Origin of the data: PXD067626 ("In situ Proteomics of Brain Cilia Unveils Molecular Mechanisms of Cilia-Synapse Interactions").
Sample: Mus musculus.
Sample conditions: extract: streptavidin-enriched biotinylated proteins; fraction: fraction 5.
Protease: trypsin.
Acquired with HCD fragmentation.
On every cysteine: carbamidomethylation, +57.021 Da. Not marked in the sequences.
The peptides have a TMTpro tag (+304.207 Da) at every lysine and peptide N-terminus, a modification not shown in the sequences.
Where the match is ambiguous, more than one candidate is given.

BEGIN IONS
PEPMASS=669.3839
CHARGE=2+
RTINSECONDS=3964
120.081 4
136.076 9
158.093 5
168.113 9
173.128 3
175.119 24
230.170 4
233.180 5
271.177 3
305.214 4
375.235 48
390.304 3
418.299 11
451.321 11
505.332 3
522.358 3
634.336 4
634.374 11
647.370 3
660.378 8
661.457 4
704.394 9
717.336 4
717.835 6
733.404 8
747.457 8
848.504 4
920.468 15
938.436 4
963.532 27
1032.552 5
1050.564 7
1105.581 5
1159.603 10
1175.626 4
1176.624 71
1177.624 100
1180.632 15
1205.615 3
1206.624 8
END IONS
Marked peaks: 175.119 -> y1 +R; 375.235 -> y3 +SL; 704.394 -> y6 +LTD; 920.468 -> y8 +SE; 418.299 -> b1 +L; 505.332 -> b2 +S; 634.374 -> b3 +E; 747.457 -> b4 +L; 848.504 -> b5 +T; 963.532 -> b6 +D; 1050.564 -> b7 +S; 158.093 -> y1-NH3; 271.177 -> y2-NH3; 1032.552 -> b7-H2O; 390.304 -> a1; 660.378 -> prec-H2O 2+; 305.214 -> intact tag
Best candidate: LSELTDSLR
Certainty: near certain
Chemical formula: C51[13C]7H101N13[15N]2O20
Mass error: +0.7 ppm
Intensity explained: 39%
Bonds covered: 8 of 8
Protein: Protein DOP1A (Dop1a, Q8BL99)
Protein positions: 523-531
Order not shown by the fragments: none